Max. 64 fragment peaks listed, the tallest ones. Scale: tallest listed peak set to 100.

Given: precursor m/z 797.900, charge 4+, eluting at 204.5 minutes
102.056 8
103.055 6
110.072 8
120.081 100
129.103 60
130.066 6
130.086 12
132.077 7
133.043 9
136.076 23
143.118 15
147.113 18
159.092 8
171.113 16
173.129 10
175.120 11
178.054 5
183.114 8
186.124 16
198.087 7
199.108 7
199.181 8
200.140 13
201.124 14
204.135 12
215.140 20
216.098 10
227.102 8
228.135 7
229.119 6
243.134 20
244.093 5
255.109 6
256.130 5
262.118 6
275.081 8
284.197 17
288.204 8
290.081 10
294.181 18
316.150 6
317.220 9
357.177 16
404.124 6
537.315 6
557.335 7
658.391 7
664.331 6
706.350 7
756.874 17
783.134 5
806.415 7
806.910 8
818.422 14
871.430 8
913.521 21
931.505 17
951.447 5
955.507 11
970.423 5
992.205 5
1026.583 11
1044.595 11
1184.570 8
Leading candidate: LENLKSLDLFNC[+57.0215]EVTNLNDYRENVFK with an M+1 precursor
Estimated probability: 0.90
Also possible: none
Modifications: carbamidomethylation on C12
Formula: C140H219N37O46S
Intensity explained: 49%
Backbone bonds with an ion: 10 of 25
Source protein: Acidic leucine-rich nuclear phosphoprotein 32 family member A (ANP32A, P39687)
Position in protein: 112-137
Fragment annotation:
- 120.081: immonium F
- 129.103: y1-18
- 136.076: immonium Y
- 243.134: b2
- 215.140: a2
- 147.113: y1
- 294.181: y2
- 756.874: y12^2+
- 357.177: b3
- 130.086: y1-17
- 955.507: y7
- 1026.583: b9
- 133.043: immonium C(cam)
- 806.910: y13^2+ isotope
- 1184.570: y9
- 102.056: immonium E
- 806.415: y13^2+
- 706.350: y11^2+
- 404.124: internal NC[+57.0215]E
- 316.150: internal SLD

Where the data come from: Sample: Homo sapiens. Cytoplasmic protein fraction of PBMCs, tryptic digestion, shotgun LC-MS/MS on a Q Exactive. The sample: material: peripheral blood mononuclear cells; treatment: inflammatory stimulation; extract: cytoplasmic protein fraction; method: Q Exactive, shotgun LC-MS/MS. Cleaved with trypsin. Fragmented using HCD.